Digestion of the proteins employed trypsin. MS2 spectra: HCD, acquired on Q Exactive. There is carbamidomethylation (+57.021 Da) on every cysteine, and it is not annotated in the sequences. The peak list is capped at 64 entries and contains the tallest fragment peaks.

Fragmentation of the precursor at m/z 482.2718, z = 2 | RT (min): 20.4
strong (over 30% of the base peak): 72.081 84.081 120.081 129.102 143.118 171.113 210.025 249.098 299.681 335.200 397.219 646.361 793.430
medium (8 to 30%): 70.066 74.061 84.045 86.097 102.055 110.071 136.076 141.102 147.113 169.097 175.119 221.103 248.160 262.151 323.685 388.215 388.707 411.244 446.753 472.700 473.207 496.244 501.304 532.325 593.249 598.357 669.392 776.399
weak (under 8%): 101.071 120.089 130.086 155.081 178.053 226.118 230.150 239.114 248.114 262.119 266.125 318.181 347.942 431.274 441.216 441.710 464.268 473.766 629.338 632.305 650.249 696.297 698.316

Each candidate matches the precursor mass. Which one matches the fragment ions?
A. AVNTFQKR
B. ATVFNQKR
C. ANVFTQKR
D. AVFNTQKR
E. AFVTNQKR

D.

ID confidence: very high, 99%
Peaks accounted for: 72.081 (imm V); 74.061 (imm T); 84.045 (imm Q-NH3); 84.081 (imm K-NH3); 101.071 (imm Q); 120.081 (imm F); 143.118 (a2); 171.113 (b2); 175.119 (y1); 262.119 (int FN); 318.181 (b3); 323.685 (y5(2+)); 388.215 (y6-H2O(2+)); 388.707 (y6-NH3(2+)); 397.219 (y6(2+)); 431.274 (y3); 446.753 (y7(2+)); 532.325 (y4); 629.338 (y5-NH3); 646.361 (y5); 776.399 (y6-NH3); 793.430 (y6)